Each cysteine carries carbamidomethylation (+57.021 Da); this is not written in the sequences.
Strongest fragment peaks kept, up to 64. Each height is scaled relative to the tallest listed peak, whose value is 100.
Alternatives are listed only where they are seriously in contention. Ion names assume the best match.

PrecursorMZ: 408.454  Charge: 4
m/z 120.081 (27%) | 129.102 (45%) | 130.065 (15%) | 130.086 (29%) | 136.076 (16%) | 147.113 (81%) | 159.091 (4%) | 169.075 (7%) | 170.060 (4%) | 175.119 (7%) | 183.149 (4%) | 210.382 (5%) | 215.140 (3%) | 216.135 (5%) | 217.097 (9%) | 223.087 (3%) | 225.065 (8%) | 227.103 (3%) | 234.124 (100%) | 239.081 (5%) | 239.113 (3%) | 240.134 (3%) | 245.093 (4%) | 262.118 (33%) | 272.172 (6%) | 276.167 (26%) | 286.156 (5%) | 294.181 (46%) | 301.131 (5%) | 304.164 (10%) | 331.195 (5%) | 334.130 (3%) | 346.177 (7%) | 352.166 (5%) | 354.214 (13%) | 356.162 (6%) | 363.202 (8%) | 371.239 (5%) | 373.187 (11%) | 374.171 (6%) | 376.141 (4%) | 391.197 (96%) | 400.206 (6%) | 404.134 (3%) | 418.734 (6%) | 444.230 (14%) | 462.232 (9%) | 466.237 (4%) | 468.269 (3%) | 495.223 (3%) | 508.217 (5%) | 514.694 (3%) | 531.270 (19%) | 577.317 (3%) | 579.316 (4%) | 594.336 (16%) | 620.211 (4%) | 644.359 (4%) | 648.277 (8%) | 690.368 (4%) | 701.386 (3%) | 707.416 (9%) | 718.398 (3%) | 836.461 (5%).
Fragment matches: {"y1-H2O": 129.102, "y1-NH3": 130.086, "immonium Y": 136.076, "y1": 147.113, "immonium W": 159.091, "b2": 301.131, "y5(2+)": 354.214, "y6(2+)": 418.734, "y10(3+)": 444.230, "y7(2+)": 468.269, "internal-HEEV": 495.223, "y4": 594.336, "y5": 707.416, "y6": 836.461}
Match: NWHEEVELYRQK (99%)
Mods: none
Elemental formula: C73H107N21O22
Theoretical neutral mass: 1629.7900 Da
Cleavages seen: 6 of 11
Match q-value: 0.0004
Source protein: Apolipoprotein A-I (APOA1, A0A452S0P0)
Order not fixed by the main ion series: N1-W2, H3-E5, Y9-Q11

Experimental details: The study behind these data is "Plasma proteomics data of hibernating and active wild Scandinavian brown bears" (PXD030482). Sample from Ursus arctos arctos. Sample details: material: blood plasma (EDTA); extract: 50K MWCO filter permeate. The protease used was trypsin. Instrument = Q Exactive HF; fragmentation = HCD.